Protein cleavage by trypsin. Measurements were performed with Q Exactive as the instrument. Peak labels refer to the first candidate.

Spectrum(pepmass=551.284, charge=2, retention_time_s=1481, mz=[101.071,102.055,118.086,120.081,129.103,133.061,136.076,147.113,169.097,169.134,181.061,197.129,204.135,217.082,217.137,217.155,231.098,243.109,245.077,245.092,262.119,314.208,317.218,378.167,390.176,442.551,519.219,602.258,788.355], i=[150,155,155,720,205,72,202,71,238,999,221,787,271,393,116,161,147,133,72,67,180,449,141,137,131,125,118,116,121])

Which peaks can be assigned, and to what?
118.086 is y(1)+ +V | 217.155 is y(2)+ +V | 314.208 is y(3)+ +P | 262.119 is b(2)+ +FN | 390.176 is b(3)+ +Q | 519.219 is b(4)+ +E | 788.355 is b(7)+ +TPA | 245.092 is b(2)-NH3+ | 602.258 is b(5)-H2O+ | 101.071 is immonium Q | 102.055 is immonium E | 120.081 is immonium F

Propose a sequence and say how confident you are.
  FNQETPAPVV	confident, 99%